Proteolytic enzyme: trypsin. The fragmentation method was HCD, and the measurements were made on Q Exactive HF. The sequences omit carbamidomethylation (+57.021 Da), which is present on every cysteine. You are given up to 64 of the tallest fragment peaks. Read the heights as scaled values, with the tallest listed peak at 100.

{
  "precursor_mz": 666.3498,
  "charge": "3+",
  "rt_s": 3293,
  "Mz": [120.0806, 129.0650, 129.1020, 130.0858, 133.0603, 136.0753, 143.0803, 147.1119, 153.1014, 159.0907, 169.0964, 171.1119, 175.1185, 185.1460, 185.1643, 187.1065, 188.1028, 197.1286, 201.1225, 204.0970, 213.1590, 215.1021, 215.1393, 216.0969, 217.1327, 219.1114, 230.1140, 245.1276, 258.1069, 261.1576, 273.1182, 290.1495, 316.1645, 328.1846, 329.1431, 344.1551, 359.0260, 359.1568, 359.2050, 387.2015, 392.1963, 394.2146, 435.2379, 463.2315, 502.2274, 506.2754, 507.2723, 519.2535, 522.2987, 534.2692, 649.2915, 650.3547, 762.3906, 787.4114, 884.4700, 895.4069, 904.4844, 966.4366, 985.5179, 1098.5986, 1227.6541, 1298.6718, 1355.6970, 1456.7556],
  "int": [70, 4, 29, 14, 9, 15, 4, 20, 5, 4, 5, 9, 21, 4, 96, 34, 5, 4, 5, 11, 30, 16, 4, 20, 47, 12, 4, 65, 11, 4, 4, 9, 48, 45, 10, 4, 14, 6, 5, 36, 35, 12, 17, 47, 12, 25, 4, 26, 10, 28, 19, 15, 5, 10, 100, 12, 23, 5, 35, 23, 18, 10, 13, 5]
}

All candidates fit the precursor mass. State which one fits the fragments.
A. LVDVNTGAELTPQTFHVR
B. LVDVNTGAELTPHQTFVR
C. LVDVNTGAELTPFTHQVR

The peptide is LVDVNTGAELTPHQTFVR (B).

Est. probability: 99%
Fragment assignments: 884.47 y7 | 185.16 a2 | 120.08 immonium F | 328.18 b3 | 985.52 y8 | 187.11 int(VD-28) | 213.16 b2 | 1098.60 y9 | 175.12 y1 | 216.10 int(NT) | 1227.65 y10 | 215.10 int(VD) | 650.35 y5 | 1355.70 y12 | 394.21 y6^2 | 258.11 int(GAE) | 329.14 int(DVN) | 1298.67 y11 | 522.30 y4 | 787.41 y6 | 359.16 int(TGAE) | 188.10 int(NT-28) | 1456.76 y13 | 230.11 int(QT) | 129.07 int(GA) | 344.16 int(NTGA) | 197.13 int(LT-18) | 273.12 int(NTG) | 215.14 int(LT)